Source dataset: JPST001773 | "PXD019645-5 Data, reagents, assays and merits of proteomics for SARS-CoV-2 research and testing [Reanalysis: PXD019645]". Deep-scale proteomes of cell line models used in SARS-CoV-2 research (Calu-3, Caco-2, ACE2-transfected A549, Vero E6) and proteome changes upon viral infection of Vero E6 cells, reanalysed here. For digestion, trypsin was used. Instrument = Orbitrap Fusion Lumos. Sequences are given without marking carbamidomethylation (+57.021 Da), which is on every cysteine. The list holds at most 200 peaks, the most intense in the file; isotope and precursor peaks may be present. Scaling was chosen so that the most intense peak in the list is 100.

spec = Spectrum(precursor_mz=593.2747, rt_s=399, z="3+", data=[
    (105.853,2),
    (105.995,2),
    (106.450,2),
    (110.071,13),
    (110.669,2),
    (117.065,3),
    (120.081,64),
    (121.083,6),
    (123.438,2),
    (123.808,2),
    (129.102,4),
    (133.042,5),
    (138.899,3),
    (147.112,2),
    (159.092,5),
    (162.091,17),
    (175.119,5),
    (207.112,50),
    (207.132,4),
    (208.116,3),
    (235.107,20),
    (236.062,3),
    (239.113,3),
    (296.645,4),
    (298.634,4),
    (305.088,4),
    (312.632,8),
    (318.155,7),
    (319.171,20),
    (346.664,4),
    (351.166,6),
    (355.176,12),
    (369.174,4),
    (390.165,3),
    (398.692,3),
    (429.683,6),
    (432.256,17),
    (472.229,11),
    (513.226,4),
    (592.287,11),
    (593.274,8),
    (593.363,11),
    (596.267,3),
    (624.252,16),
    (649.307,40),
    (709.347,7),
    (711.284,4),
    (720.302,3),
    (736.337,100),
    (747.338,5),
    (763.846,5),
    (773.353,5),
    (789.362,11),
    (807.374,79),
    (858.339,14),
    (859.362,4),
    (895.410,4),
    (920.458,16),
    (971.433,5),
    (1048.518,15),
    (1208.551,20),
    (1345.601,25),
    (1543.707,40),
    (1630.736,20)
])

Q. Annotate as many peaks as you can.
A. 110.071 (immonium H), 120.081 (immonium F), 121.083 (immonium F iso1), 133.042 (immonium C(cam)), 175.119 (y(1)), 207.112 (a(2)), 208.116 (a(2) iso1), 235.107 (b(2)), 239.113 (int(TH)), 296.645 (y(5)²⁺), 305.088 (int(SGC)), 319.171 (y(3)), 429.683 (b(7)²⁺), 432.256 (y(4)), 513.226 (b(9)-NH3²⁺), 593.274 (parent³⁺), 596.267 (y(11)-NH3²⁺), 624.252 (int(PTHCQ)), 649.307 (y(6)), 736.337 (y(7)), 763.846 (y(14)-NH3²⁺), 789.362 (y(8)-H2O), 807.374 (y(8)), 920.458 (y(9)), 971.433 (b(8)), 1048.518 (y(10)), 1208.551 (y(11)), 1345.601 (y(12)), 1543.707 (y(14)), 1630.736 (y(15))

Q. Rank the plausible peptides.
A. FSPTHCQIASGCLSGR (confidence 99%)